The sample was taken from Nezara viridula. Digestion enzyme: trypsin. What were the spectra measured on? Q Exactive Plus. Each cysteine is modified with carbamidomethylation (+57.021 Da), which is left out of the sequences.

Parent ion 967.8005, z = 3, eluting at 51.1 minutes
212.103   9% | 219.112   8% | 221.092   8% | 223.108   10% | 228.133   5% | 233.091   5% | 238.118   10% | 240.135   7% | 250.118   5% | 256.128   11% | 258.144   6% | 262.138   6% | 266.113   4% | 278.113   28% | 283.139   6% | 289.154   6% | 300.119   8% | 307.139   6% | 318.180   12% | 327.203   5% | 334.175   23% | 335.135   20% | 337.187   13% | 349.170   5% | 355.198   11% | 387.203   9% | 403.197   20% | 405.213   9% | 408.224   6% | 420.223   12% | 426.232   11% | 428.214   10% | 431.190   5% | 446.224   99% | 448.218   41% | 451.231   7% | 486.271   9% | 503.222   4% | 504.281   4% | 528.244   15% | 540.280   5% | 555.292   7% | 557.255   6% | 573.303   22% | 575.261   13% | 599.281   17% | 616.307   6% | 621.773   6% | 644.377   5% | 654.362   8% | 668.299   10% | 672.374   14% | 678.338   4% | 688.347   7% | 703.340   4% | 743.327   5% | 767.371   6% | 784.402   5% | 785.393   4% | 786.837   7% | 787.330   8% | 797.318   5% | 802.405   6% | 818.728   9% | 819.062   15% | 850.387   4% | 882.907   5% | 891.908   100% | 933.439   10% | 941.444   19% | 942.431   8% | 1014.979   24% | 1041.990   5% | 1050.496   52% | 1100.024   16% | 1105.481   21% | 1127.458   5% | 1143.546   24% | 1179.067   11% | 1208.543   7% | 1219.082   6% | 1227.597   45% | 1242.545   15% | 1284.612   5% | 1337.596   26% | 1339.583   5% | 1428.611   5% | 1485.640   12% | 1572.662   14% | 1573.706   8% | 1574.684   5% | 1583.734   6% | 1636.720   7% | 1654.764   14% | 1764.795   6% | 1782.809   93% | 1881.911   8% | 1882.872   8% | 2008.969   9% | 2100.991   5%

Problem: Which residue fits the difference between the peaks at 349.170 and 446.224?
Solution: The difference is 97.054, which corresponds to proline (P), residue mass 97.053.

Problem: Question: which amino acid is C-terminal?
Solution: K, that is, lysine.

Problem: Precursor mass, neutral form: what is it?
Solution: Multiplying (m/z − 1.00728) by 3 gives a neutral mass of 2900.380 Da.

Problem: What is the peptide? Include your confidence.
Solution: IGYNPASVAFVPISGWHGDNMLEPSDK
Confidence: 99%

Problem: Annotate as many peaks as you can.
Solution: int NP 212.103, int AF 219.112, int GY 221.092, int PAS-18 238.118, int ASV-18 240.135, int YN-28 250.118, int PAS 256.128, int ASV 258.144, y2 262.138, int YN 278.113, int NPA 283.139, int PSD 300.119, int VAF 318.180, b3 334.175, int GYN 335.135, y3 349.170, int PASV 355.198, int SVAF 405.213, a4 420.223, int PASVA 426.232, y4-18 428.214, b4-17 431.190, y4 446.224, b4 448.218, b5-17 528.244, y5-18 557.255, int PASVAF 573.303, y5 575.261, b6-17 599.281, b6 616.307, y11^2 621.773, int PISGWH 678.338, y6 688.347, b7 703.340, y13^2 743.327, b8-18 784.402, b8-17 785.393, y14^2 786.837, b8 802.405, y16-18^2 882.907, y16^2 891.908, y8 933.439, y17^2 941.444, y18^2 1014.979, b20^2 1041.990, y19^2 1050.496, y20^2 1100.024, y10 1105.481, y21^2 1143.546, y22^2 1179.067, y23-17^2 1219.082, y23^2 1227.597, y11 1242.545, y24^2 1284.612, y12 1428.611, y13 1485.640, y14 1572.662, y16-18 1764.795, y16 1782.809, y17 1881.911

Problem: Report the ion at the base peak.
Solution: Peak at m/z 891.908, assigned y16^2: the last 16 residues (PISGWHGDNMLEPSDK), charge 2+.

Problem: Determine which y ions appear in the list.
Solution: y2, y3, y4, y5, y6, y8, y10, y11, y12, y13, y14, y16, y17, y18, y19, y20, y21, y22, y23 and y24.

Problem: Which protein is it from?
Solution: Elongation factor 1-alpha (NEZAVI_LOCUS14427, A0A9P0HRN9), residues 181 to 207; it is shared, with other genes numbering 1.